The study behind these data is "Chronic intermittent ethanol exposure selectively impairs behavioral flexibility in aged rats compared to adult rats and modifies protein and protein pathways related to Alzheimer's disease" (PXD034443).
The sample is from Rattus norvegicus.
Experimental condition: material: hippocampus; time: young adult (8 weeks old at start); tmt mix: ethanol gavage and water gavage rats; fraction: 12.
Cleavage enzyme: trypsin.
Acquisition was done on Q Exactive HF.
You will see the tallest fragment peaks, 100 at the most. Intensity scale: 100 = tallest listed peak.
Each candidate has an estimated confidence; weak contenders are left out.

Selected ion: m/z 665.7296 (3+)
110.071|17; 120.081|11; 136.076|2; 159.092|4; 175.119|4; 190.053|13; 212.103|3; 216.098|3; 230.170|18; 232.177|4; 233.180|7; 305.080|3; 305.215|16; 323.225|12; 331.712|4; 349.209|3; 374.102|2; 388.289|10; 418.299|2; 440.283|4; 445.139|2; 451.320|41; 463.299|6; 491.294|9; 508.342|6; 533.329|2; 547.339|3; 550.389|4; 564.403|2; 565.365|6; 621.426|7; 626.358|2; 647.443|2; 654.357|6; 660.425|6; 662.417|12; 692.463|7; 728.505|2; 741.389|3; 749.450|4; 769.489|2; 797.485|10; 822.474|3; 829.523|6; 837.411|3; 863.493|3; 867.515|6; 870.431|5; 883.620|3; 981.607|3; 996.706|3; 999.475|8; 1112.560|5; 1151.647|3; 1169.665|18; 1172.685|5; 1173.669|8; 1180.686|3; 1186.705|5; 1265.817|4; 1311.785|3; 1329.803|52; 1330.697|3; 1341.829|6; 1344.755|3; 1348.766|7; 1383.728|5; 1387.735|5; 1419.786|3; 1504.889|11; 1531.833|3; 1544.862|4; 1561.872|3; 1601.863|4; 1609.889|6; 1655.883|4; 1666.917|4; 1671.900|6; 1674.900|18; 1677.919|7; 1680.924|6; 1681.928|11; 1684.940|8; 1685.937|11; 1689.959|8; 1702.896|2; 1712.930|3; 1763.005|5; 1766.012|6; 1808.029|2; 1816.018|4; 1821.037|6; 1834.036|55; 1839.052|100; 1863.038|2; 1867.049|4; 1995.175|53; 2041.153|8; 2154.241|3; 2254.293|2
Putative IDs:
1. [TMTpro]-WYSEELK[TMTpro]K[TMTpro] [secure, 99%]
Modified residues: a TMTpro tag on the N-terminus, a TMTpro tag on K7 and a TMTpro tag on K8
Chemical formula: C75[13C]21H150N14[15N]6O24
Bond coverage: 7 of 7
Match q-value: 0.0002
From protein: Early endosome antigen 1 (Eea1, A0A8I6AIN6)
Species: Rattus norvegicus
Measured neutral mass: 1994.167 Da
Residues whose order the peaks leave open: none
Fragment assignments:
y1: 451.32
y2: 883.62
y3: 996.71
y6: 1341.83
y7: 1504.89
b1: 491.29
b2: 654.36
b3: 741.39
b4: 870.43
b5: 999.48
b6: 1112.56
b7: 1544.86
y6-H2O++: 662.42
a1: 463.30
a2: 626.36
precursor: 1995.18
Y immonium: 136.08
W immonium: 159.09
cleaved tag: 305.22